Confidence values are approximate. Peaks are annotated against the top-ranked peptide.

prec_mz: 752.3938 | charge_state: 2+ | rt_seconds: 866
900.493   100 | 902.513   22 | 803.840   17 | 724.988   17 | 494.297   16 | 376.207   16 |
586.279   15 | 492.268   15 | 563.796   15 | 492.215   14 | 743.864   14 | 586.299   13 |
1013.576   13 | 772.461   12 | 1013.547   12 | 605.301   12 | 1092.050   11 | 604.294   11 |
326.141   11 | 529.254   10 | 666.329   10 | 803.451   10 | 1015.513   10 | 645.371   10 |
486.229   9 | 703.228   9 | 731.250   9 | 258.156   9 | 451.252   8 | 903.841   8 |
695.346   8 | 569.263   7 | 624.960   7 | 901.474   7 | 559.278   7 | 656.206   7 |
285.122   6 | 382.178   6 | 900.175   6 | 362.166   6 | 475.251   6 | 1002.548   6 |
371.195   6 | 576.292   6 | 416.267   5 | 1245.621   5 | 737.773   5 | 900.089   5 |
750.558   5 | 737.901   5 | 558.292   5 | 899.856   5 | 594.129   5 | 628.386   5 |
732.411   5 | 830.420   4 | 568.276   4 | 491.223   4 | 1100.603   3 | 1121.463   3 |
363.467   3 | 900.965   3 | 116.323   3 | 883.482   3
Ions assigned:
416.267 y3 +RLQ
645.371 y5 +QT
732.411 y6 +S
803.451 y7 +A
900.493 y8 +P
1013.576 y9 +L
1100.603 y10 +S
604.294 b6
586.279 b6-H2O
743.864 p-NH3^2
Match: STSQSLPASQTRLQ [99%]
Explained intensity: 29%
Cleavages seen: 7 of 13
Protein: Murinoglobulin-1 (Mug1, P28665)
Species: Mus musculus
Order not fixed by the main ion series: S1-Q4, Q10-T11, R12-Q14

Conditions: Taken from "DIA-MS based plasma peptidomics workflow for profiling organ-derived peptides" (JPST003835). The biological source of the sample is Mus musculus. Prep note: protease digestion skipped. The measurements were made on timsTOF HT.